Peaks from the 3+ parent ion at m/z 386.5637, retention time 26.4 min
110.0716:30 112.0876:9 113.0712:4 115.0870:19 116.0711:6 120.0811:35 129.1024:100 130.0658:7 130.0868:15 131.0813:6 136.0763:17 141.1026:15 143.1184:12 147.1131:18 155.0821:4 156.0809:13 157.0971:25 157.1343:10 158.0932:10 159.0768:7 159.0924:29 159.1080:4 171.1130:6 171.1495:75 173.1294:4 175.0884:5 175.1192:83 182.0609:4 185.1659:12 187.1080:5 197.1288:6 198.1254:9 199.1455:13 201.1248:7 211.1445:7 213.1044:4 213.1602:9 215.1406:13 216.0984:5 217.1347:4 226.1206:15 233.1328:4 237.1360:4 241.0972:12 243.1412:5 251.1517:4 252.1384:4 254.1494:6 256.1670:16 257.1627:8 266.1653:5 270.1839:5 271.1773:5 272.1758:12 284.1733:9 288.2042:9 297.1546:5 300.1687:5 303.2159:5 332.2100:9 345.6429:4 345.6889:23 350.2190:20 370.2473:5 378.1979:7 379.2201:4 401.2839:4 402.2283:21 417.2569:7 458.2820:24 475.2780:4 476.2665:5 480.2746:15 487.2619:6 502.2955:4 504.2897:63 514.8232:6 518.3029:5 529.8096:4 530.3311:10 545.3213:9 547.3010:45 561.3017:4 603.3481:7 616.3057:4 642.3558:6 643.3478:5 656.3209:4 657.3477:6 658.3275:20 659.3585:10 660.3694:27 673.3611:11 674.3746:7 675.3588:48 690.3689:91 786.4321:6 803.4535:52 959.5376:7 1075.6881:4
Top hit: VVGVLWSNKR
How sure: 99%
Mods: none | Chemical formula: C53H88N16O13 | Bond coverage: 9 of 9 | Observed mass: 1156.669 Da | Residues the ladder does not order: none
Fragment annotation: 175.1192: y1+, 303.2159: y2+, 417.2569: y3+, 504.2897: y4+, 690.3689: y5+, 345.6889: y5++, 803.4535: y6+, 402.2283: y6++, 959.5376: y8+, 480.2746: y8++, 529.8096: y9++, 199.1455: b2+, 256.1670: b3+, 158.0932: y1-NH3+, 487.2619: y4-NH3+, 786.4321: y6-NH3+, 171.1495: a2+, 270.1839: int. GVL, 112.0876: Imm-R-NH3, 159.0924: Imm-W

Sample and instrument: The digest was prepared with trypsin. The method of fragmentation was HCD.